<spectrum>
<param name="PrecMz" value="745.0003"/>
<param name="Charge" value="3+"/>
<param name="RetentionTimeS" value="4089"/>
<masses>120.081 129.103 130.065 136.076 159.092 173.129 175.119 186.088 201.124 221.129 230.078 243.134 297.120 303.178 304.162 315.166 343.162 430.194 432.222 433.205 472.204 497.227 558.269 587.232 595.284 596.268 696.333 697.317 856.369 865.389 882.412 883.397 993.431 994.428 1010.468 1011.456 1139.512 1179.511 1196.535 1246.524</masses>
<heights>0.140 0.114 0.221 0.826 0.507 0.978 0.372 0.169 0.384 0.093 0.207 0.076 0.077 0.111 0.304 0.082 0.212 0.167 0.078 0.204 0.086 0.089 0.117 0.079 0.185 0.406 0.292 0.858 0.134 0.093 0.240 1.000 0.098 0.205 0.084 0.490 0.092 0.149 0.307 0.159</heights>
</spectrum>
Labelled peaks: y_1 +R 175.12; y_2 +Q(deam) 304.16; y_3 +E 433.21; y_4 +Y 596.27; y_5 +T 697.32; y_6 +W 883.40; y_7 +Q 1011.46; y_8 +Q 1139.51; y_9 +G 1196.54; b_2 +TV 201.12; b_3 +N 315.17; b_4 +D 430.19; y_6-H2O 865.39; y_7-NH3 994.43; y_7-H2O^2 497.23; y_9-NH3 1179.51; b_8-H2O 856.37; a_2 173.13; int(GQ) 186.09; int(ND) 230.08; int(LE) 243.13; int(NDL) 343.16; int(NDLE) 472.20; immonium Y 136.08; immonium W 159.09
Sequences that fit:
#1 TVNDLEDSYGQQWTYEQ(deam)R (strong, 95%)
Chemical formula: C96H137N25O37
Calculated mass: 2231.9607 Da
Share of listed intensity explained: 80%
Order not fixed by the main ion series: T1-V2, L5-Y9

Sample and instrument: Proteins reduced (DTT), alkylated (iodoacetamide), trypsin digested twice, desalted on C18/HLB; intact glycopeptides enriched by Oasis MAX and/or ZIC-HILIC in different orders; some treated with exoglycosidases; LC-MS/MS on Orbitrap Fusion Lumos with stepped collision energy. Recorded for this sample: organism: Mus musculus; material: brain; treatment: sialidase. The peptides come from proteins digested with trypsin. MS instrument: Orbitrap Fusion Lumos | fragmentation: HCD.